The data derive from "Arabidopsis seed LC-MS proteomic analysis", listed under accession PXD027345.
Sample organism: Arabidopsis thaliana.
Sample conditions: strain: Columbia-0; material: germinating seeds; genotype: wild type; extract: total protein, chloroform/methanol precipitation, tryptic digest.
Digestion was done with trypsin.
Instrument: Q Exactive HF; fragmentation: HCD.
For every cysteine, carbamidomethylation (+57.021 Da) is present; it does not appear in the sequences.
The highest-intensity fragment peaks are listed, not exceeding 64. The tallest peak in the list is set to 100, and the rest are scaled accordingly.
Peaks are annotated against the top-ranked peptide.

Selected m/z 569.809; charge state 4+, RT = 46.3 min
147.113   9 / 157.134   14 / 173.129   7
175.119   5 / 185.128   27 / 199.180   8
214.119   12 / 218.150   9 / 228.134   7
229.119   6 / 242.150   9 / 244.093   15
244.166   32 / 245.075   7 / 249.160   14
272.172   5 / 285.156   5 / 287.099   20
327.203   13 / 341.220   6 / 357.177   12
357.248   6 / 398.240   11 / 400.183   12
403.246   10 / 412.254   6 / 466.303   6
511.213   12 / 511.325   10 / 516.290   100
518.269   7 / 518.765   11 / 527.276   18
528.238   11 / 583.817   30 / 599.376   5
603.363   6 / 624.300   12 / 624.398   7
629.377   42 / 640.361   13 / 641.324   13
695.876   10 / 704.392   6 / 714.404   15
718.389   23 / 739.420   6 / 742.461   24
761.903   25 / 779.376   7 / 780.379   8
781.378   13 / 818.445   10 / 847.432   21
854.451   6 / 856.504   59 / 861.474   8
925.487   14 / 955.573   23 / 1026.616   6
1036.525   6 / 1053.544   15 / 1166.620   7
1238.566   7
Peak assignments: y1 at 147.113; y2 at 218.150; y5 at 624.398; y6 at 739.420; y7 at 854.451; y8 at 925.487; y9 at 1053.544; y9^2 at 527.276; y10 at 1166.620; y10^2 at 583.817; y11^2 at 640.361; y12^2 at 704.392; y13^2 at 761.903; y14^2 at 818.445; b3 at 287.099; b4 at 400.183; b5 at 528.238; b6 at 641.324; y9-NH3 at 1036.525; y9-H2O^2 at 518.269; y9-NH3^2 at 518.765; y12-NH3^2 at 695.876; b5-NH3 at 511.213; b6-NH3 at 624.300; int GNL at 285.156; int IDQ at 357.177
Proposed sequence: DGNLQIIDQLIQADDRIHAK - 0.99
Mods: none; Formula: C97H162N30O33; Bond coverage: 15 of 19; Residues the ladder does not order: D1-N3, R16-H18